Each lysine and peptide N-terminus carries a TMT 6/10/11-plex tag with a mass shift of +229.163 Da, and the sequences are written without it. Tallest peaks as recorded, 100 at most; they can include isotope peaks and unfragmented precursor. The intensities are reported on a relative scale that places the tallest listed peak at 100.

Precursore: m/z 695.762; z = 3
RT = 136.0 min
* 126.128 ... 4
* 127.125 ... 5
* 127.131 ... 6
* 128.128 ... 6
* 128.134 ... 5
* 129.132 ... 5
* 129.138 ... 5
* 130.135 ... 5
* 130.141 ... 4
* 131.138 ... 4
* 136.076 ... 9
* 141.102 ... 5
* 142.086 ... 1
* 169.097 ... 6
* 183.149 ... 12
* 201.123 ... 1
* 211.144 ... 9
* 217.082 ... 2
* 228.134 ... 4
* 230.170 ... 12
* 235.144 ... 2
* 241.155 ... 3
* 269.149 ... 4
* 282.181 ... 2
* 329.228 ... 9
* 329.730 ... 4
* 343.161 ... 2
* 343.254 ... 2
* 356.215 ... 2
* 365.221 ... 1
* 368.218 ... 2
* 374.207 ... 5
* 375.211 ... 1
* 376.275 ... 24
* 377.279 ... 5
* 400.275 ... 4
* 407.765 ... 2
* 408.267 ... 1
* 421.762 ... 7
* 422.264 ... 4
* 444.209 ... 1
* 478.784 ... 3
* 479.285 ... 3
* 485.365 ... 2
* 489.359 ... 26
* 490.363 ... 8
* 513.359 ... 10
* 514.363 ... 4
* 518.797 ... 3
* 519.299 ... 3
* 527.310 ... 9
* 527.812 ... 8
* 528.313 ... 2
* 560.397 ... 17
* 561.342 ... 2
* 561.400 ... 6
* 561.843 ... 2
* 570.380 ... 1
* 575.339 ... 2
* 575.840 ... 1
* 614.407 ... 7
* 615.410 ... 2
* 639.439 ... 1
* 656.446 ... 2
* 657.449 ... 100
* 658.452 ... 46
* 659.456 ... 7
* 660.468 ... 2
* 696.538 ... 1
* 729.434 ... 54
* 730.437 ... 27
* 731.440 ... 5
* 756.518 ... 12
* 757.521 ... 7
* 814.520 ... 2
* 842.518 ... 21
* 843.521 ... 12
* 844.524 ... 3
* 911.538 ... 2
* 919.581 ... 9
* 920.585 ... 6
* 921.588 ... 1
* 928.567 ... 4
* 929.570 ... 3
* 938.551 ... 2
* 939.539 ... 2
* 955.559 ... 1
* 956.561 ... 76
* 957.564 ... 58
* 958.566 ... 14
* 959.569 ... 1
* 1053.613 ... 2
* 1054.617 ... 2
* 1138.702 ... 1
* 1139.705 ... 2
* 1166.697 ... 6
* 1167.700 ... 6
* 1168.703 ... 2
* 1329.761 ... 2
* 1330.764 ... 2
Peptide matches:
  LGITDINPLYVPALK - 0.99
Elemental formula: C93[13C]8H167N19[15N]2O25
Cleavages seen: 14 of 14
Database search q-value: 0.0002
Taxon: Drosophila melanogaster
Neutral mass: 2084.264 Da
Fragment assignments:
y1: 376.275
y2: 489.359
y3: 560.397
y4: 657.449
y4++: 329.228
y5: 756.518
y6: 919.581
b1: 343.254
b2: 400.275
b3: 513.359
b4: 614.407
b5: 729.434
b6: 842.518
b7: 956.561
b8: 1053.613
b9: 1166.697
b10: 1329.761
y4-H2O: 639.439
b7-H2O: 938.551
b7-NH3: 939.539
a3: 485.365
a6: 814.520
a7: 928.567
a9: 1138.702
int(PA-CO): 141.102
int(PA): 169.097
int(PL-CO): 183.149
int(PL): 211.144
int(TD): 217.082
int(IN): 228.134
int(PAL): 282.181
int(DIN): 343.161
int(PLY): 374.207
int(TDIN): 444.209
immonium Y: 136.076
tag ion: 230.170
reporter ion: 126.128
reporter ion: 127.125
reporter ion: 127.131
reporter ion: 128.128
reporter ion: 128.134
reporter ion: 129.132
reporter ion: 129.138
reporter ion: 130.135
reporter ion: 130.141
reporter ion: 131.138
y4++ 13C: 329.730
int(PLY) 13C: 375.211
y1 13C: 377.279
y2 13C: 490.363
b3 13C: 514.363
y3 13C: 561.400
b4 13C: 615.410
y4 13C: 658.452
y4 13C2: 659.456
b5 13C: 730.437
b5 13C2: 731.440
y5 13C: 757.521
b6 13C: 843.521
b6 13C2: 844.524
y6 13C: 920.585
y6 13C2: 921.588
a7 13C: 929.570
b7 13C: 957.564
b7 13C2: 958.566
b7 13C3: 959.569
b8 13C: 1054.617
a9 13C: 1139.705
b9 13C: 1167.700
b9 13C2: 1168.703
b10 13C: 1330.764

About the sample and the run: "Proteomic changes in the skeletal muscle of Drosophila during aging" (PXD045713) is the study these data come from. The origin of the sample is Drosophila melanogaster. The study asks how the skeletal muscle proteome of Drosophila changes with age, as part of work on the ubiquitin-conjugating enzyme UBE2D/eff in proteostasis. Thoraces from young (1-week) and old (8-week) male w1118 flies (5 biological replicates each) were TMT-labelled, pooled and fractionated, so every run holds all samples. Conditions of this sample: run type: fraction series; strain: w1118; material: thorax (skeletal muscle), male; mixed conditions: age 1 week and 8 weeks; fraction: 13. Proteolytic enzyme: trypsin. Instrument and fragmentation method: Orbitrap Fusion, HCD.